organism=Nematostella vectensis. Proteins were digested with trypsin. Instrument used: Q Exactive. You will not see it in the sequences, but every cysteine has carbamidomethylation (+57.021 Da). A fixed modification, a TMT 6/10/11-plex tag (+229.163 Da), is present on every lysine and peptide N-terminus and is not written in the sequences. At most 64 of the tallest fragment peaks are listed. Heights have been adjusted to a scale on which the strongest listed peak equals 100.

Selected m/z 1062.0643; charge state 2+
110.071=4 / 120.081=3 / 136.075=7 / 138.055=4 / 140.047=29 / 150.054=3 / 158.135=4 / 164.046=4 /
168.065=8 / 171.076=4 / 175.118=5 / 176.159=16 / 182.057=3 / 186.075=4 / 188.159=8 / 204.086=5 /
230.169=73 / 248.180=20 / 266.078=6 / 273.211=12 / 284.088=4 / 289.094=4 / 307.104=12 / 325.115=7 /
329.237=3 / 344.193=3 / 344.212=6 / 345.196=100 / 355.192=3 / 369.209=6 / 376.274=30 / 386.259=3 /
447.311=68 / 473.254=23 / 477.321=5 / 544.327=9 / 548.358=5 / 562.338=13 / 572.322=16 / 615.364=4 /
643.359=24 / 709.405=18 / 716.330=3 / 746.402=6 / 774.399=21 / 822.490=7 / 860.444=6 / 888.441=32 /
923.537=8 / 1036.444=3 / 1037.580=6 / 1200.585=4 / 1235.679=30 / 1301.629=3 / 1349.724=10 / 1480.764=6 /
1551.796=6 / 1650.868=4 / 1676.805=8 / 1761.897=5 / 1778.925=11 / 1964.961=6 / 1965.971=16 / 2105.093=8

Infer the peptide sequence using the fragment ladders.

The uncharged mass of the precursor at m/z 1062.0643 (2+) is 2122.114 Da.

In the y series, reading runs from the C-terminus and begins at water plus a proton (19.018):
y1 376.274: +357.256 = K(+229.16)
y2 447.311: +71.037 = A
y3 562.338: +115.027 = D
y4 709.405: +147.067 = F
y5 822.490: +113.085 = L/I
y6 923.537: +101.047 = T
y7 1037.580: +114.043 = N
y9 1235.679: +198.099 = a mass that would fit P + T
y10 1349.724: +114.045 = N
y11 1480.764: +131.040 = M
y12 1551.796: +71.032 = A
y13 1650.868: +99.072 = V
y14 1778.925: +128.057 = Q
Interval from the last y ion to the full peptide (MH+): 344.20 = maybe D, after taking off the terminal +229.16

b series read N-terminus first; origin at a proton (1.007):
b1 345.196: +344.189 = maybe D, after taking off the terminal +229.16
b2 473.254: +128.058 = Q
b3 572.322: +99.068 = V
b4 643.359: +71.037 = A
b5 774.399: +131.040 = M
b6 888.441: +114.042 = N
b(n) 1200.585: +312.144 = a gap (residues unknown)
b(n) 1301.629: +101.044 = T
b(n) 1676.805: +375.176 = a gap (residues unknown)
Beyond the last b ion, up to the whole peptide (MH+, less water): 428.31 = a mass that would fit A + K(+229.16)

These singly charged ions give only part of the sequence: <344.189>QVAMN<198.099>NTLFDAK. Each L may be isoleucine.

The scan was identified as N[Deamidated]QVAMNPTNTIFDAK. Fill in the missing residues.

[TMT6plex]-N[Deamidated] weighs 344.190, for the gap of 344.189.
PT weighs 198.100, for the gap of 198.099.
Its calculated mass is 2122.113 Da, and the precursor gives 2122.114.

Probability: 95%
Peaks accounted for:
- immonium F, 120.08
- intact tag, 230.17
- b1+, 345.20
- y1+, 376.27
- y2+, 447.31
- b2+, 473.25
- a3+, 544.33
- y3+, 562.34
- b3+, 572.32
- a4+, 615.36
- b4+, 643.36
- y4+, 709.41
- a5+, 746.40
- b5+, 774.40
- y5+, 822.49
- a6+, 860.44
- b6+, 888.44
- y6+, 923.54
- y7+, 1037.58
- b9+, 1200.59
- y9+, 1235.68
- b10+, 1301.63
- y10+, 1349.72
- y11+, 1480.76
- y12+, 1551.80
- y13+, 1650.87
- b13+, 1676.81
- y14-NH3+, 1761.90
- y14+, 1778.93